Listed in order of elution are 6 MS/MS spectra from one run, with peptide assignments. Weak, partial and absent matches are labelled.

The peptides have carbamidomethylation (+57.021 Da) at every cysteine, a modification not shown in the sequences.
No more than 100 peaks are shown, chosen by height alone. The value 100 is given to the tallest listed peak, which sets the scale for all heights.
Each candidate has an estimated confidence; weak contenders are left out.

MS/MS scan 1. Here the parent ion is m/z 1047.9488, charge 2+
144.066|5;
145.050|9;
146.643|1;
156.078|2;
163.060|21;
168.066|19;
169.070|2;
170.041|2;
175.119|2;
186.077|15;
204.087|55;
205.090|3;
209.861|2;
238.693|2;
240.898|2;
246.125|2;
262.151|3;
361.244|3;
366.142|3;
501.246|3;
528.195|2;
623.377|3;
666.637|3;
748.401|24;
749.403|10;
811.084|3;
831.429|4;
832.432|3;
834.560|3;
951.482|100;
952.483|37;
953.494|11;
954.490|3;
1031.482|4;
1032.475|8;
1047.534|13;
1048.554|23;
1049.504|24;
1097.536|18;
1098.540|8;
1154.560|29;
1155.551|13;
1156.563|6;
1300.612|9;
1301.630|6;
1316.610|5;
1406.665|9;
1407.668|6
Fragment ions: no ion series assigned
Proposed peptide: no peptide assigned

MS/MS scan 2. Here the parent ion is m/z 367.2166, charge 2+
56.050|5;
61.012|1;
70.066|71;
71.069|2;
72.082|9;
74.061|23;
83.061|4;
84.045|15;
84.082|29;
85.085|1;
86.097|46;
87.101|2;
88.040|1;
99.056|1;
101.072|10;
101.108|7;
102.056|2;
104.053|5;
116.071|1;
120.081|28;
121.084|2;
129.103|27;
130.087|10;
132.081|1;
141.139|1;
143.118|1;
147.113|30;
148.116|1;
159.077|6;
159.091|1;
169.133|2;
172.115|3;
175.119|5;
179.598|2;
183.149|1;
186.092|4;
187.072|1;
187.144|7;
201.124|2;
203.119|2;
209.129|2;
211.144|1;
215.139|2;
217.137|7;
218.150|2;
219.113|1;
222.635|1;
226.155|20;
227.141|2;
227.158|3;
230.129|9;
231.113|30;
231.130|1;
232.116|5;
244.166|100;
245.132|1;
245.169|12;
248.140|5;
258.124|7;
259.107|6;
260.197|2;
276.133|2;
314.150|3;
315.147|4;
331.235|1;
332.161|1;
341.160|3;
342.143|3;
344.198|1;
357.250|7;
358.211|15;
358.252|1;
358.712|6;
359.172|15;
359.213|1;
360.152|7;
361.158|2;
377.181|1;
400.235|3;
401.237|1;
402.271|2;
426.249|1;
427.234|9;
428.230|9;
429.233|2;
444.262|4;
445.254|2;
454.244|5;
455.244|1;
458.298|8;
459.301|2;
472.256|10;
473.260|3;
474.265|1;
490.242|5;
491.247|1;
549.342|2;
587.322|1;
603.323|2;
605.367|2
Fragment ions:
ion	m/z
y1	147.113
y2	260.197
y3	331.235
y4	402.271
b2	201.124
b3	332.161
b6	587.322
y1-H2O	129.103
y1-NH3	130.087
b3-H2O	314.150
parent-H2O^2	358.211
K-NH3 immonium	84.082
L/I immonium	86.097
K immonium	101.108
M immonium	104.053
K-NH3 immonium 13C	85.085
L/I immonium 13C	87.101
y1 13C	148.116
parent-H2O^2 13C	358.712
parent-H2O^2 13C2	359.213
Proposed peptide: SIMAALK
Conf.: 0.65

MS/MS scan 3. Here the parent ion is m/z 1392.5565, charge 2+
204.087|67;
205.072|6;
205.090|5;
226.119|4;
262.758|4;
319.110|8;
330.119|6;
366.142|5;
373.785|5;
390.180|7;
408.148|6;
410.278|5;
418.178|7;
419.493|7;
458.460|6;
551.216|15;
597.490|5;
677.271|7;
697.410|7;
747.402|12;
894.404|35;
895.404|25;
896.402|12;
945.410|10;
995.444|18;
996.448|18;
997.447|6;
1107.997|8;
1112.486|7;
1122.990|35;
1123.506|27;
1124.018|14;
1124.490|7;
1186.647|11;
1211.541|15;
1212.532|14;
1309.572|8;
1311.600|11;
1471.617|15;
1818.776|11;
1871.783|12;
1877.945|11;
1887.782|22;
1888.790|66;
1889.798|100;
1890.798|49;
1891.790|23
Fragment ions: no ion series assigned
Proposed peptide: unknown

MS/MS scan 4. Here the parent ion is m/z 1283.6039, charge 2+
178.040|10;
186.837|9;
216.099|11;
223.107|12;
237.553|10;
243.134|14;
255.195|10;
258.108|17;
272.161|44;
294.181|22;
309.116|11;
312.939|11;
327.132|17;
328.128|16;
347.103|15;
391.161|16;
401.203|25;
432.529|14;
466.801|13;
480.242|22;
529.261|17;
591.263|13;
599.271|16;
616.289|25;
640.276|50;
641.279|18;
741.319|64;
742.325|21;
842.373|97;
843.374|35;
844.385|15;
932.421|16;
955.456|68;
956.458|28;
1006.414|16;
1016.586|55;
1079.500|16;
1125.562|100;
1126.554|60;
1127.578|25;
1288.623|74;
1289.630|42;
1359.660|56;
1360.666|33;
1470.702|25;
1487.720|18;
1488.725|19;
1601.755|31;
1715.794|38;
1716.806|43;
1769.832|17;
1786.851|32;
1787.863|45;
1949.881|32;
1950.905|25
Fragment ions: no ion series assigned
Proposed peptide: no peptide assigned

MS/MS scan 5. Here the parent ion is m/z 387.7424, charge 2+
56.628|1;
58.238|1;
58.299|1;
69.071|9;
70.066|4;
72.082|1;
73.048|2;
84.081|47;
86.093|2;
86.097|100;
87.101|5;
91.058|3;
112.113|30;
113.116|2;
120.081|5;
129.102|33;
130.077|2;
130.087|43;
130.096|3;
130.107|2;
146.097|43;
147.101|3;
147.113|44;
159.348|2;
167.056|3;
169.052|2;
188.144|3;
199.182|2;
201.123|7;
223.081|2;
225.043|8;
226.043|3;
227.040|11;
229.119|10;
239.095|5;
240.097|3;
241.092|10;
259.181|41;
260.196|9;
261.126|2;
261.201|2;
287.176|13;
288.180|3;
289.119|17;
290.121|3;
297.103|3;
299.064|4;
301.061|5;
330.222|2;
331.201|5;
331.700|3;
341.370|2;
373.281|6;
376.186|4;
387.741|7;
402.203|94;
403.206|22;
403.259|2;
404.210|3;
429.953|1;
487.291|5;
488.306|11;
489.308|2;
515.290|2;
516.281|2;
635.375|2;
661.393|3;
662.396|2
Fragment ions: no ion series assigned
Proposed peptide: not identified

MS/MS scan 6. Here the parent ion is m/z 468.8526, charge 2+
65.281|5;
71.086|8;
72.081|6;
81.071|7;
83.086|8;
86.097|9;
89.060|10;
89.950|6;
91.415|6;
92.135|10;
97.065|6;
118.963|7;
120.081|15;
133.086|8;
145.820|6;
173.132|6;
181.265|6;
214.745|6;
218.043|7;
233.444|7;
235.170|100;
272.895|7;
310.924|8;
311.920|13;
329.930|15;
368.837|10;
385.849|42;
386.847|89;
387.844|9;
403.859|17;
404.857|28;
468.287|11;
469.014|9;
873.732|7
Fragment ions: no ion series assigned
Proposed peptide: no reliable match

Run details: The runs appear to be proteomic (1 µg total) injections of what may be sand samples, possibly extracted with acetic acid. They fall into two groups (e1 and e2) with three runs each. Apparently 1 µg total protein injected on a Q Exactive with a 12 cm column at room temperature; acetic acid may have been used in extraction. Protease for the digest: trypsin. These are HCD spectra.